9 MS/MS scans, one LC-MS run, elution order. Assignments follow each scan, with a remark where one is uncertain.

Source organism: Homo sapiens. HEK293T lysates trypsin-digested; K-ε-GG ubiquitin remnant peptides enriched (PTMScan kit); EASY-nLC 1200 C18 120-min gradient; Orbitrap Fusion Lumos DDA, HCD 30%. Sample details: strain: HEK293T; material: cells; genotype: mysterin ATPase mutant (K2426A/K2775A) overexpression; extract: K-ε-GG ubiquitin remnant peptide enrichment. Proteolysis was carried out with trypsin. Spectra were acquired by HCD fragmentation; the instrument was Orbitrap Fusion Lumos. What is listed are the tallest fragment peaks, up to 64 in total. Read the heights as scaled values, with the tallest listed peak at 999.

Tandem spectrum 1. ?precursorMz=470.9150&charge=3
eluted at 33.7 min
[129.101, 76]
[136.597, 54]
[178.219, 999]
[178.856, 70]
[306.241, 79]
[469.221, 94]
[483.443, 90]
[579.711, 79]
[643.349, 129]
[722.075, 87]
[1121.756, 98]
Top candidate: KEDC[+57.0215]KYIVVEK, 0.45 or something unlisted, 0.55
Measured neutral mass: 1409.723 Da
Peak annotations:
[129.101, 76] "y1-H2O"
[136.597, 54] "unknown"
[178.219, 999] "unknown"
[178.856, 70] "unknown"
[306.241, 79] "unknown"
[469.221, 94] "b7²⁺"
[483.443, 90] "unknown"
[579.711, 79] "unknown"
[643.349, 129] "unknown"
[722.075, 87] "unknown"
[1121.756, 98] "unknown"

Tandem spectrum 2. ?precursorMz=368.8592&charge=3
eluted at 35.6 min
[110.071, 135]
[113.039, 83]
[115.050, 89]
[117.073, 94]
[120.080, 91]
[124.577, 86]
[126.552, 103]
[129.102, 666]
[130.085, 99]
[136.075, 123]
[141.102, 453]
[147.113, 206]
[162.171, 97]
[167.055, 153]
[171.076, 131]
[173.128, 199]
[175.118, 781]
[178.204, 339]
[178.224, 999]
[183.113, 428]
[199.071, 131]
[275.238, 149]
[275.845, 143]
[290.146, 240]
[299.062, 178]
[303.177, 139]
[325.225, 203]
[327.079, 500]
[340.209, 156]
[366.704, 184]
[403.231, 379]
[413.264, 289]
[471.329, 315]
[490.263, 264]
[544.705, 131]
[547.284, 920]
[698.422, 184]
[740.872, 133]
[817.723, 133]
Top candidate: no confident match
Measured neutral mass: 1103.556 Da

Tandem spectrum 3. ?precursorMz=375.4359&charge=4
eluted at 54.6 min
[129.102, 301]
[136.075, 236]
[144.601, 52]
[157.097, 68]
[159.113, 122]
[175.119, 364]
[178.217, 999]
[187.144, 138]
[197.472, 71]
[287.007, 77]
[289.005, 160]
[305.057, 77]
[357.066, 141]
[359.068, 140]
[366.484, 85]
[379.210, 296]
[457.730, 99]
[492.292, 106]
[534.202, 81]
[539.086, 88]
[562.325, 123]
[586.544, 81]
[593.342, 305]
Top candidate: no peptide assigned
Measured neutral mass: 1497.714 Da

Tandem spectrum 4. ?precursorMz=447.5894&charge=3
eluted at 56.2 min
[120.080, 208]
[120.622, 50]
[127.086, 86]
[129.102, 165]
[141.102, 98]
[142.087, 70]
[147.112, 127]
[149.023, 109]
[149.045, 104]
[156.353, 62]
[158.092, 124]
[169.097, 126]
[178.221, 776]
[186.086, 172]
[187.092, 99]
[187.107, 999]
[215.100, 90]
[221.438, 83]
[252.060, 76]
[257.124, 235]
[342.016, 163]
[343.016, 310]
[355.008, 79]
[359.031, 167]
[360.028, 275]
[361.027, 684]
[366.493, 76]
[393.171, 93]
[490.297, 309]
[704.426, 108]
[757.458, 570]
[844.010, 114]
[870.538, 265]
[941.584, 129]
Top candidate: no reliable match
Measured neutral mass: 1339.746 Da

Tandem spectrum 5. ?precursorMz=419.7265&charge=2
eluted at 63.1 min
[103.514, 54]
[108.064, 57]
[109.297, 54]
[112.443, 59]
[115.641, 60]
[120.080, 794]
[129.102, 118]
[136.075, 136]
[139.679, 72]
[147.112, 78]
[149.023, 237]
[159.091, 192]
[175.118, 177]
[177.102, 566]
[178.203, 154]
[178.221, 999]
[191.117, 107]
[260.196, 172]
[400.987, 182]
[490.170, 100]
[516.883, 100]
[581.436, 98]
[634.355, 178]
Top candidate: no peptide assigned
Measured neutral mass: 837.438 Da

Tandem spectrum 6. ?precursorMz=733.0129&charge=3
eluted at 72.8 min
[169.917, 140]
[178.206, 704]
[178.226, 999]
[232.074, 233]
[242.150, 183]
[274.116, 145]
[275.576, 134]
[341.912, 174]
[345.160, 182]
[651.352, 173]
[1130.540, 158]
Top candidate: C[+57.0215]ALC[+57.0215]IGGMSVK[+114.0429]EQMETIR, 0.45 or something unlisted, 0.55
Measured neutral mass: 2196.017 Da
Peak annotations:
[169.917, 140] "unknown"
[178.206, 704] "unknown"
[178.226, 999] "unknown"
[232.074, 233] "b2"
[242.150, 183] "unknown"
[274.116, 145] "unknown"
[275.576, 134] "unknown"
[341.912, 174] "unknown"
[345.160, 182] "b3"
[651.352, 173] "unknown"
[1130.540, 158] "y8-H2O"

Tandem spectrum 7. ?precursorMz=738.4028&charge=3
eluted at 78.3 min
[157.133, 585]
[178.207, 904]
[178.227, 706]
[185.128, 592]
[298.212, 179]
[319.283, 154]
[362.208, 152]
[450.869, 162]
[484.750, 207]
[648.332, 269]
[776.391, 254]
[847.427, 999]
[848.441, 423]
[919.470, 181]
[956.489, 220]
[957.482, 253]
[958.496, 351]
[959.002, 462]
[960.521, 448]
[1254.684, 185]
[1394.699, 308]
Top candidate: unidentified
Measured neutral mass: 2212.187 Da

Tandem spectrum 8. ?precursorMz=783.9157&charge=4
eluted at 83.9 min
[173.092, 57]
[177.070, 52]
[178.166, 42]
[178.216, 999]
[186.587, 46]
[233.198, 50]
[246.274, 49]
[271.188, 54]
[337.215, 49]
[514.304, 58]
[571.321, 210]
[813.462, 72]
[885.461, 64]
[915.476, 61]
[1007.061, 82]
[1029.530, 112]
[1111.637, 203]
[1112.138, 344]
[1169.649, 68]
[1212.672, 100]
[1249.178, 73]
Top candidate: not identified
Measured neutral mass: 3131.634 Da

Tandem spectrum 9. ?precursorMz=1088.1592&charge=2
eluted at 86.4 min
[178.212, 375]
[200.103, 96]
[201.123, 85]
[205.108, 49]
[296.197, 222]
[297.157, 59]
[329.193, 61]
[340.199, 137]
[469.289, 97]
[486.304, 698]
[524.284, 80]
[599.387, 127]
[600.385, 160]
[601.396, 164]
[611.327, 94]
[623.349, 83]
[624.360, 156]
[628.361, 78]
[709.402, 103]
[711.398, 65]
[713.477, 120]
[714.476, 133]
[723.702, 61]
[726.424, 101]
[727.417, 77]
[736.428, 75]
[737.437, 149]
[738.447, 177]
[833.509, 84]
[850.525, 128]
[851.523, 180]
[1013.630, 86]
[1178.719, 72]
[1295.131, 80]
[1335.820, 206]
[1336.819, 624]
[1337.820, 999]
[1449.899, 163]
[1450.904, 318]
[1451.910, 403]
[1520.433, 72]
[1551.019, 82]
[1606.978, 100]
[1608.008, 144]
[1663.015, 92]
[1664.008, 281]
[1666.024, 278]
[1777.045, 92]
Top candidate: LGRLGASARLHVETVKIIK[+114.0429], 0.25 or LGRLGASARLHVETVK[+114.0429]IIK, 0.20 or something unlisted, 0.55
The peaks do not settle the modification site.
Measured neutral mass: 2174.304 Da
Peak annotations for the leading candidate:
[178.212, 375] "unknown"
[200.103, 96] "unknown"
[201.123, 85] "unknown"
[205.108, 49] "unknown"
[296.197, 222] "unknown"
[297.157, 59] "unknown"
[329.193, 61] "unknown"
[340.199, 137] "unknown"
[469.289, 97] "unknown"
[486.304, 698] "unknown"
[524.284, 80] "unknown"
[599.387, 127] "unknown"
[600.385, 160] "unknown"
[601.396, 164] "unknown"
[611.327, 94] "unknown"
[623.349, 83] "unknown"
[624.360, 156] "unknown"
[628.361, 78] "unknown"
[709.402, 103] "b8-NH3"
[711.398, 65] "unknown"
[713.477, 120] "unknown"
[714.476, 133] "y5"
[723.702, 61] "unknown"
[726.424, 101] "b8"
[727.417, 77] "unknown"
[736.428, 75] "unknown"
[737.437, 149] "unknown"
[738.447, 177] "unknown"
[833.509, 84] "unknown"
[850.525, 128] "unknown"
[851.523, 180] "unknown"
[1013.630, 86] "unknown"
[1178.719, 72] "unknown"
[1295.131, 80] "unknown"
[1335.820, 206] "unknown"
[1336.819, 624] "unknown"
[1337.820, 999] "unknown"
[1449.899, 163] "y11"
[1450.904, 318] "unknown"
[1451.910, 403] "unknown"
[1520.433, 72] "unknown"
[1551.019, 82] "unknown"
[1606.978, 100] "unknown"
[1608.008, 144] "unknown"
[1663.015, 92] "unknown"
[1664.008, 281] "unknown"
[1666.024, 278] "unknown"
[1777.045, 92] "unknown"